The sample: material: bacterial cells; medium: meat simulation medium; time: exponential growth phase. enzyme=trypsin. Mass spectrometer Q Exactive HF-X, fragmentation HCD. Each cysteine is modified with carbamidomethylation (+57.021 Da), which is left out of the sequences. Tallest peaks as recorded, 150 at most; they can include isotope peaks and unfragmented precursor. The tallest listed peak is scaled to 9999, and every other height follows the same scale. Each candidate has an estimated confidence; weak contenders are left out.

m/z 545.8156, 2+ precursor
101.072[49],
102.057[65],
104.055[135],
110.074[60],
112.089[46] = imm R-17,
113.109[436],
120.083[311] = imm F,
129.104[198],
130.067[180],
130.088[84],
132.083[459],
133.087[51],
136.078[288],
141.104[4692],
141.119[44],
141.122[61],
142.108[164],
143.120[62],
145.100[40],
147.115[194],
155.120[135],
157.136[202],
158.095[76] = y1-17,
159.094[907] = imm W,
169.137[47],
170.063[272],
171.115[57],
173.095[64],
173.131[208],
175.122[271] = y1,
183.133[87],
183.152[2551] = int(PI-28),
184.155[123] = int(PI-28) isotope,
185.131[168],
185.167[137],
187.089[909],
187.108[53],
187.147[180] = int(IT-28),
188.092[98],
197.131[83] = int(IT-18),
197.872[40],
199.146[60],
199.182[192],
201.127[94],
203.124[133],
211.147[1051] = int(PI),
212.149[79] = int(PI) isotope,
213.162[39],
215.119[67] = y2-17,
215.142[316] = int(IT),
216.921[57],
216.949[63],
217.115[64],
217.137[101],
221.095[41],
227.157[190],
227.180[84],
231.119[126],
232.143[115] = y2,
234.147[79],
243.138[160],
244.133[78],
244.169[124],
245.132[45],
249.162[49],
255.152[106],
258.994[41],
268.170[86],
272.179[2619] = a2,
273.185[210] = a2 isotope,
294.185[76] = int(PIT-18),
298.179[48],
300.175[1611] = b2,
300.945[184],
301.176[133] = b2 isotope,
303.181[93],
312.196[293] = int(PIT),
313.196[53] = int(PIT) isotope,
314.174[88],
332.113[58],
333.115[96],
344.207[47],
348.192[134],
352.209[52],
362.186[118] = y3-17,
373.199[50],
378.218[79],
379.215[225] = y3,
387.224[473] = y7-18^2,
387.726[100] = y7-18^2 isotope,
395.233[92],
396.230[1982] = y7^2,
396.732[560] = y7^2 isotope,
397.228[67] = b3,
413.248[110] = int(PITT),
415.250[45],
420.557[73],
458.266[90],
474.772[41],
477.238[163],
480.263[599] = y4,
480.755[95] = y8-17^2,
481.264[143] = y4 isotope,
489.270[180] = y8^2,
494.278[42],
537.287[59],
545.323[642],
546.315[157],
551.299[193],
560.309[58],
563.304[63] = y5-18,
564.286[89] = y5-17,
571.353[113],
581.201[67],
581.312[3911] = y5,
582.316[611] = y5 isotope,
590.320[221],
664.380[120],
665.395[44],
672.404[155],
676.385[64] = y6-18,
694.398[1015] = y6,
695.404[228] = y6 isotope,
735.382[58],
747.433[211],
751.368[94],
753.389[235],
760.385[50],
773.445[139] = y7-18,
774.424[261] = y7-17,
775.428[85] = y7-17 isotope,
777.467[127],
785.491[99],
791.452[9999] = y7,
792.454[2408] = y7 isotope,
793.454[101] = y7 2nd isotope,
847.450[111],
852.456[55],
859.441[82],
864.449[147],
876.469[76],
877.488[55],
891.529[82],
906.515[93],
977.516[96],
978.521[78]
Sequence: IWPITTFGR (99%)
Modified residues: none
Calculated mass: 1089.5971 Da
Cleavages seen: 8 of 8
Protein: Signal peptidase I (lepB, A0A2R8A1E7)
Protein positions: 186-194
Measured neutral mass: 1089.617 Da